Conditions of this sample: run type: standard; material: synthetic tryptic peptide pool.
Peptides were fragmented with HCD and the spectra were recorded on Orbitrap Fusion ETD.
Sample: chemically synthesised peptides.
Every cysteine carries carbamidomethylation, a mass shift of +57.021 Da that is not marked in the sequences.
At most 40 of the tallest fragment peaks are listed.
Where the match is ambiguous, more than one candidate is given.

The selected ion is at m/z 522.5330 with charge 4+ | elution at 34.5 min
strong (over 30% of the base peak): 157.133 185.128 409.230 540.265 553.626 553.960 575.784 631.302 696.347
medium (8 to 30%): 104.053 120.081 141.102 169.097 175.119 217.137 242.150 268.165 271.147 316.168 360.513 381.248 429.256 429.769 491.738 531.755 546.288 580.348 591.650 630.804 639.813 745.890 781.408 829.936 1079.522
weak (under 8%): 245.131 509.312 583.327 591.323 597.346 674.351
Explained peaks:
m/z 104.053: imm M
m/z 141.102: internal PA-CO
m/z 157.133: a2
m/z 169.097: internal PA
m/z 175.119: y1
m/z 185.128: b2
m/z 217.137: internal LM-CO
m/z 242.150: internal LQ
m/z 245.131: internal LM
m/z 268.165: internal PAV
m/z 316.168: b3
m/z 360.513: y9 3+
m/z 381.248: internal LPAV
m/z 409.230: y3
m/z 429.256: b4
m/z 491.738: y8 2+
m/z 509.312: internal PAVLQ
m/z 531.755: y9-NH3 2+
m/z 540.265: y9 2+
m/z 546.288: y4
m/z 553.626: y15 3+
m/z 553.960: y15 3+ M+1
m/z 575.784: y10 2+
m/z 580.348: internal PAVLQA
m/z 591.323: y16 3+
m/z 591.650: y16 3+ M+1
m/z 597.346: b6
m/z 631.302: y11-NH3 2+
m/z 639.813: y11 2+
m/z 674.351: y5
m/z 696.347: y12 2+
m/z 745.890: y13 2+
m/z 781.408: y14 2+
m/z 829.936: y15 2+
m/z 1079.522: y9
Peptide candidates: {"ALMLPAVLQAPGNHQHPHR": 0.99}
Modified residues: none; Intensity explained: 93%; Backbone bonds with an ion: 14 of 18; Residues whose order the peaks leave open: A1-L2, G12-H14, P17-H18